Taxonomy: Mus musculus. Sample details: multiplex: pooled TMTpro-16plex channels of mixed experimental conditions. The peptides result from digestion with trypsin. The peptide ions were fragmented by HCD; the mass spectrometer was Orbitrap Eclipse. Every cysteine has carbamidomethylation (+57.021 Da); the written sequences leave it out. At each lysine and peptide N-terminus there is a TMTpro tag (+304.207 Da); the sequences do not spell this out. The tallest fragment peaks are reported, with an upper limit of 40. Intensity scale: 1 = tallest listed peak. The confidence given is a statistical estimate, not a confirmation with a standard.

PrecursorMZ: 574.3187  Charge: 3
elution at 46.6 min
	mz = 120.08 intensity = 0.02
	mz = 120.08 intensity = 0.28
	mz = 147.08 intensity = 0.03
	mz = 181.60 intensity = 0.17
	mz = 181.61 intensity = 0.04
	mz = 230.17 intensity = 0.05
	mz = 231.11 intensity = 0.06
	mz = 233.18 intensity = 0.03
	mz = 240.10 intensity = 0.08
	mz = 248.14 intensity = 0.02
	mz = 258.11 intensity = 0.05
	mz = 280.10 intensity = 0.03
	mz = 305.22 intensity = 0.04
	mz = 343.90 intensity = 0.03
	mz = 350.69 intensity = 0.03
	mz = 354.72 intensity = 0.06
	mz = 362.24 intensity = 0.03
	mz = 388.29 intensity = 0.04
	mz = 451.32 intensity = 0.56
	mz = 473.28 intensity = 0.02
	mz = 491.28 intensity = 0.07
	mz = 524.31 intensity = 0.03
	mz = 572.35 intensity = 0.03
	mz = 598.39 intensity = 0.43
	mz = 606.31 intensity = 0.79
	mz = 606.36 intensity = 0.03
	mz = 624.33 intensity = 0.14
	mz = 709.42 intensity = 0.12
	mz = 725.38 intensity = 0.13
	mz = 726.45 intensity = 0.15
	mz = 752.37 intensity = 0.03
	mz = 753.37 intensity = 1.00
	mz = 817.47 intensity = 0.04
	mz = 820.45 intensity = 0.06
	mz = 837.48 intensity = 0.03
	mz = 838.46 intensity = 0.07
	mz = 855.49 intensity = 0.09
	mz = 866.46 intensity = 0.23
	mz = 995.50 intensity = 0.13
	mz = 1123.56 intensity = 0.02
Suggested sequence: GEDFIEQFK, 99%
Modifications: only the fixed ones
Chemical formula: C67[13C]14H123N13[15N]4O23
Matched intensity: 81%
Bonds covered: 8 of 8
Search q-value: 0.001
Source protein: Heat shock 70 kDa protein 12A (Hspa12a, Q8K0U4)
Neutral mass: 1719.934 Da
Peptide ends: one end was not made by the enzyme
Residues whose order the peaks leave open: none
Peak identities:
120.08 → F immonium
240.10 → EQ-H2O internal
258.11 → EQ internal
305.22 → cleaved tag
362.24 → b1+
451.32 → y1+
491.28 → b2+
598.39 → y2+
606.31 → b3+
709.42 → y3-NH3+
725.38 → a4+
726.45 → y3+
753.37 → b4+
837.48 → y4-H2O+
838.46 → y4-NH3+
855.49 → y4+
866.46 → b5+
995.50 → b6+
1123.56 → b7+